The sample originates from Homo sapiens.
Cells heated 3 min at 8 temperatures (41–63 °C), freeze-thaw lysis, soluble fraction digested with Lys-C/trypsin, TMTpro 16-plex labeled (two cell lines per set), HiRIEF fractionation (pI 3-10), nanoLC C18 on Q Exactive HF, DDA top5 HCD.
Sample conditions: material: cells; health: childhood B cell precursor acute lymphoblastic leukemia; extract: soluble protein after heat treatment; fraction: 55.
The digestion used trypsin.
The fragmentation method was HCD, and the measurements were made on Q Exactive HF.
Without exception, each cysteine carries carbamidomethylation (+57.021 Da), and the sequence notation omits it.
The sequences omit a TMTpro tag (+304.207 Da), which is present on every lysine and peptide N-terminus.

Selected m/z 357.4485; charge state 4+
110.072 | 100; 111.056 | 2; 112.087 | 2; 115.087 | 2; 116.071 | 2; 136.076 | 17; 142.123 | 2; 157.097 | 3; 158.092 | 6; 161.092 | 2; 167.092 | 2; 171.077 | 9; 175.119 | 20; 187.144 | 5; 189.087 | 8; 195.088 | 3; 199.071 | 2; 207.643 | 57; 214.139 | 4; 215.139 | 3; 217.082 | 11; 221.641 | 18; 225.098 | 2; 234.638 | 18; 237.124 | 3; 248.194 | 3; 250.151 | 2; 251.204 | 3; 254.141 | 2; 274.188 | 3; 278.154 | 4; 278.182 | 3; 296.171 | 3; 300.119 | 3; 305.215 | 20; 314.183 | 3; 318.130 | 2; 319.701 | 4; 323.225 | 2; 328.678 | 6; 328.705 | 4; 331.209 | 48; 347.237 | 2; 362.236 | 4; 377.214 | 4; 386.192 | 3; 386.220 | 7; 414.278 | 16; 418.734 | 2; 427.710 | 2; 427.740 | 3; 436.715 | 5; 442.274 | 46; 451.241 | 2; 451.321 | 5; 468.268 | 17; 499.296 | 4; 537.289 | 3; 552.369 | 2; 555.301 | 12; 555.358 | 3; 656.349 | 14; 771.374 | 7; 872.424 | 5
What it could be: {"HLTDTSHGVR": "almost certain, 99%"}
Molecular formula: C54[13C]7H100N18[15N]2O19
Theoretical neutral mass: 1425.7649 Da
Mass error: -0.0 ppm
Matched intensity: 79%
Bond coverage: 9 of 9
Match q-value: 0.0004
Species: Homo sapiens
Residues the ladder does not order: none
Annotated peaks: y1 175.119; y2 274.188; y3 331.209; y4 468.268; y4 2+ 234.638; y5 555.301; y5 2+ 278.154; y6 656.349; y6 2+ 328.678; y7 771.374; y7 2+ 386.192; y8 872.424; y8 2+ 436.715; b1 442.274; b1 2+ 221.641; b2 555.358; b2 2+ 278.182; b3 2+ 328.705; b4 2+ 386.220; y1-NH3 158.092; y3-NH3 314.183; y4-NH3 451.241; y5-H2O 537.289; y8-H2O 2+ 427.710; b3-H2O 2+ 319.701; b4-H2O 2+ 377.214; b5-H2O 2+ 427.740; a1 414.278; int. GV 157.097; int. TS-CO 161.092; int. HG-CO 167.092; int. TS-H2O 171.077; int. LT-CO 187.144; int. TS 189.087; int. HG 195.088; int. TD-H2O 199.071; int. LT 215.139; int. TD 217.082; int. SH 225.098; int. TDT-H2O 300.119; int. TDT 318.130; imm H 110.072; imm R-NH3 112.087; cleaved tag 305.215